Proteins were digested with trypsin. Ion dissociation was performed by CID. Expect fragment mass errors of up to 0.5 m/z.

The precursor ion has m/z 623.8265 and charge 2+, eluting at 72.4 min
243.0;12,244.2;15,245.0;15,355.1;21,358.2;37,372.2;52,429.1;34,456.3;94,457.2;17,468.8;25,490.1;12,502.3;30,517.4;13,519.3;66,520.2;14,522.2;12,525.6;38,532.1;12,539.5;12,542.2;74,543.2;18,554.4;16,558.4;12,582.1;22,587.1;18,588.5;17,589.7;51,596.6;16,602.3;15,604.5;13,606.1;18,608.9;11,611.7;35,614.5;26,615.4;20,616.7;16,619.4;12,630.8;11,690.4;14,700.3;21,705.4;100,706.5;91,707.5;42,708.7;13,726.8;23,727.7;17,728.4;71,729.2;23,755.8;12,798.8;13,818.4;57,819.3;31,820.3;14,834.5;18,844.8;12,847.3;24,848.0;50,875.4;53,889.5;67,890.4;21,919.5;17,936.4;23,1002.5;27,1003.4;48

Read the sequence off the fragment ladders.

Precursor m/z 623.8265, charge 2+, neutral mass 1245.638 Da.

y ladder from the C-terminus, baseline water + proton = 19.018:
y2 244.2: +225.2 = a gap that may be K/Q + P (this step gives no order)
y3 372.2: +128.0 = K/Q
y4 519.3: +147.1 = F
y5 705.4: +186.1 = W
y6 818.4: +113.0 = L/I
y7 889.5: +71.1 = A
y8 1002.5: +113.0 = L/I
MH+ - last y ion: 244.1 = a gap that may be D + E, or F + P, or L/I + M, or M(+15.99) + P (this step gives no order)

b ladder (N-terminus first), start = proton (1.007):
b2 245.0: +244.0 = a gap that may be D + E, or F + P, or L/I + M, or M(+15.99) + P (this step gives no order)
b3 358.2: +113.2 = L/I
b4 429.1: +70.9 = A
b5 542.2: +113.1 = L/I
b6 728.4: +186.2 = W
b7 875.4: +147.0 = F
b8 1003.4: +128.0 = K/Q
Last b ion to MH+ minus water: 225.2 = a gap that may be K/Q + P (this step gives no order)

That gives <244.0>LALWF(K/Q)<225.2>; these steps do not settle the rest. Mass does not tell L from I, so L stands for either.

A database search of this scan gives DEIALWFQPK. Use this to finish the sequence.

244.0 Da is DE, whose residues add up to 244.070.
225.2 Da is PK, whose residues add up to 225.148.
The whole peptide comes to 1245.639 Da, against 1245.638 measured.

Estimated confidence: 99%
Fragment assignments: 244.2 = y2+ | 372.2 = y3+ | 519.3 = y4+ | 705.4 = y5+ | 818.4 = y6+ | 889.5 = y7+ | 1002.5 = y8+ | 245.0 = b2+ | 358.2 = b3+ | 429.1 = b4+ | 542.2 = b5+ | 728.4 = b6+ | 875.4 = b7+ | 1003.4 = b8+ | 700.3 = a6+ | 520.2 = y4+ iso1 | 543.2 = b5+ iso1 | 729.2 = b6+ iso1 | 819.3 = y6+ iso1 | 890.4 = y7+ iso1